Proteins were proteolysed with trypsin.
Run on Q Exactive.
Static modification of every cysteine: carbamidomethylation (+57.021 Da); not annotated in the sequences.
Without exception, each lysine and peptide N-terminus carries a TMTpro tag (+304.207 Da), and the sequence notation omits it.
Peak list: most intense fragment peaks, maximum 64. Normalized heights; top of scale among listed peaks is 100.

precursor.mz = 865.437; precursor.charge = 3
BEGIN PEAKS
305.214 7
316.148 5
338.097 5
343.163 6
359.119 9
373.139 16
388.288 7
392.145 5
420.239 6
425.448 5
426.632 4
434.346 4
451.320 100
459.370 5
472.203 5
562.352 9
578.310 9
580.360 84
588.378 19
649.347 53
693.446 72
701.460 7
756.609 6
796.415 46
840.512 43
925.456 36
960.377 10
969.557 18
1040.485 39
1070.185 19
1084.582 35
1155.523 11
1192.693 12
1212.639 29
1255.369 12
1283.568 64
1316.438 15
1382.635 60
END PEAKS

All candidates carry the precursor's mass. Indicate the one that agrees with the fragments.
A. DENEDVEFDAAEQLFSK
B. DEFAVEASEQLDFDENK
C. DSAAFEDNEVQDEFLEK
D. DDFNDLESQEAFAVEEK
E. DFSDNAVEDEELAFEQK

Final answer: C, DSAAFEDNEVQDEFLEK. Matched b and y ions per candidate: 2 for A, 2 for B, 15 for C, 3 for D and 3 for E.

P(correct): 0.90
Fragment annotation: {"305.21": "cleaved tag", "343.16": "internal-NEV", "359.12": "internal-EDN", "392.15": "internal-FED", "420.24": "b1", "451.32": "y1", "472.20": "internal-EVQD", "562.35": "y2-H2O", "578.31": "b3", "580.36": "y2", "649.35": "b4", "693.45": "y3", "796.42": "b5", "840.51": "y4", "925.46": "b6", "969.56": "y5", "1040.49": "b7", "1084.58": "y6", "1212.64": "y7", "1283.57": "b9", "1382.64": "b10"}